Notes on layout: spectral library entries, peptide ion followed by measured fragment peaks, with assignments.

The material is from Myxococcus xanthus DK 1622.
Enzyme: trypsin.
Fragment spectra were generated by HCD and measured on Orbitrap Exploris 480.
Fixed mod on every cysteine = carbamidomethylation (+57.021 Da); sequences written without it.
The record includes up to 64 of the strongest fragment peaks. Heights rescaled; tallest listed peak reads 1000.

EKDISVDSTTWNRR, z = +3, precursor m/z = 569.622
250.164 ... 31
258.146 ... 67 = b2
272.125 ... 28
277.157 ... 50
286.142 ... 50
312.169 ... 31
327.170 ... 23
337.152 ... 49
341.219 ... 93
355.158 ... 181 = b3-H2O
355.212 ... 23
367.703 ... 23
373.169 ... 65 = b3
377.221 ... 24
385.210 ... 39
393.180 ... 51
409.222 ... 23
414.236 ... 72
424.192 ... 24
431.210 ... 27
440.252 ... 95
460.738 ... 356 = y7^2
468.245 ... 85 = b4-H2O
471.260 ... 64
487.757 ... 43
518.255 ... 119 = y8^2
520.932 ... 35
521.265 ... 37
526.605 ... 116 = y13^3
529.300 ... 23
537.284 ... 28
538.273 ... 23
542.336 ... 46
552.320 ... 124
557.614 ... 72
561.287 ... 46
563.617 ... 572 = precursor-H2O^3
563.724 ... 24
567.787 ... 160 = y9^2
602.303 ... 23 = y10-H2O^2
609.297 ... 24
611.303 ... 909 = y10^2
614.321 ... 30 = y4-NH3
618.264 ... 26
637.354 ... 23
643.344 ... 44
644.333 ... 26
667.845 ... 452 = y11^2
667.989 ... 23
703.362 ... 25
714.378 ... 112 = y5-H2O
715.370 ... 66 = y5-NH3
716.359 ... 73 = y12-H2O^2
725.359 ... 1000 = y12^2
734.399 ... 113
746.360 ... 41
775.362 ... 24
789.410 ... 28 = y13^2
794.903 ... 29
797.409 ... 70
798.424 ... 24
861.410 ... 161
958.454 ... 22
1018.488 ... 30
Assignment confidence: almost certain, 99%

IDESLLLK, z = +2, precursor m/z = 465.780
254.161 ... 1000
260.197 ... 110 = y2
262.152 ... 44
266.152 ... 18
272.171 ... 26
282.182 ... 41
284.197 ... 78
289.171 ... 85
296.148 ... 31
312.156 ... 49
314.099 ... 33 = internal-DES-H2O
314.207 ... 37 = internal-SLL
318.146 ... 80
330.164 ... 30 = a3
332.108 ... 32 = internal-DES
333.191 ... 54
351.214 ... 20
352.200 ... 22
369.227 ... 115
373.281 ... 62 = y3
377.139 ... 61
383.194 ... 36
403.236 ... 20
417.163 ... 25
417.663 ... 29
423.259 ... 19
427.182 ... 70 = b4-H2O
431.228 ... 39
445.193 ... 42 = b4
448.175 ... 37
449.247 ... 36
454.233 ... 20
471.258 ... 18
476.278 ... 20
480.277 ... 28
486.367 ... 22 = y4
501.188 ... 19
501.686 ... 43
502.268 ... 29
524.311 ... 27
540.270 ... 26 = b5-H2O
542.298 ... 31
558.281 ... 73 = b5
567.769 ... 17
573.401 ... 91 = y5
577.336 ... 375
591.310 ... 36
619.322 ... 36
621.363 ... 40
626.349 ... 17
630.356 ... 26
635.345 ... 19
648.372 ... 275
691.379 ... 48
692.373 ... 64
702.442 ... 233 = y6
704.388 ... 75
705.401 ... 61
718.380 ... 33
761.457 ... 127
799.457 ... 36 = y7-H2O
804.469 ... 22
805.451 ... 17
817.466 ... 612 = y7
Assignment confidence: almost certain, 99%